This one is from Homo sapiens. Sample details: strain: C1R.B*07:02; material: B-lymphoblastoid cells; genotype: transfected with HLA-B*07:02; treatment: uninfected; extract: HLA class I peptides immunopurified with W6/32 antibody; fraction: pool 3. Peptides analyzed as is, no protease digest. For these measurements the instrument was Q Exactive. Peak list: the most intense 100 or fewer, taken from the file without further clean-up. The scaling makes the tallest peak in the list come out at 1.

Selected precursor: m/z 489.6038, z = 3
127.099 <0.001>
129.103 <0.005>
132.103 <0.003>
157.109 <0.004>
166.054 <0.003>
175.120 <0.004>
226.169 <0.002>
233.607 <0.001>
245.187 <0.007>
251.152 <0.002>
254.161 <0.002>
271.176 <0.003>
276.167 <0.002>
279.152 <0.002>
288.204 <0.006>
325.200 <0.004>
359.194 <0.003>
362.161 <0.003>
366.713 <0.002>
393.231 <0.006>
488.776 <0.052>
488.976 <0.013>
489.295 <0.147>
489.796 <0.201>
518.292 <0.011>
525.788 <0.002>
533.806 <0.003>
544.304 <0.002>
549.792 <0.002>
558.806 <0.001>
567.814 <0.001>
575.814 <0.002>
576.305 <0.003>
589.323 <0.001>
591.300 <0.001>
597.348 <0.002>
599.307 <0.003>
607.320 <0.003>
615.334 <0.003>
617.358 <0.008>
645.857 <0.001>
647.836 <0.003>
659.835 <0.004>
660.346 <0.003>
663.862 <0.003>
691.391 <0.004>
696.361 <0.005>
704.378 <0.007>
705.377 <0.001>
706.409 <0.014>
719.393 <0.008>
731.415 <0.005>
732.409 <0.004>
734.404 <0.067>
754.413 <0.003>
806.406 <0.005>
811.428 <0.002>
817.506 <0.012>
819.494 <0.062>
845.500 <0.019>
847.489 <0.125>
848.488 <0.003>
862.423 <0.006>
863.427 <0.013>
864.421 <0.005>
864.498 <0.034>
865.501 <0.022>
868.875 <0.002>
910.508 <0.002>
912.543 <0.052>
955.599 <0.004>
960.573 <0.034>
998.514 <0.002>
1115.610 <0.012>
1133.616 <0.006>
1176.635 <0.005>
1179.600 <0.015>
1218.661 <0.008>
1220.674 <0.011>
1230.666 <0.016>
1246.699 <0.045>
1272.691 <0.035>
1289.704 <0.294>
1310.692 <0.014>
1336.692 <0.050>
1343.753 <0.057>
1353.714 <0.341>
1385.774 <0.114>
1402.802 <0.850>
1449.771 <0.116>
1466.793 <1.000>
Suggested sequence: RPM[Oxidation]RVGHVTERL - 0.90
Elemental formula: C61H107N23O17S
Precursor error: -2.7 ppm
Explained intensity: 28%
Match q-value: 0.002
Protein: Probable RNA-binding protein 23 (RBM23, Q86U06)
Residues the ladder does not order: none
Identified fragments: 132.103 is y1, 226.169 is a2, 254.161 is b2, 271.176 is y2-NH3, 279.152 is b4^2+, 288.204 is y2, 518.292 is y4, 525.788 is b9^2+, 533.806 is y9^2+, 607.320 is y10^2+, 617.358 is y5, 659.835 is b11-NH3^2+, 696.361 is b6-NH3, 754.413 is y6, 811.428 is y7, 910.508 is y8, 1115.610 is b10-CH4SO, 1179.600 is b10, 1246.699 is y11-CH4SO, 1310.692 is y11, 1466.793 is parent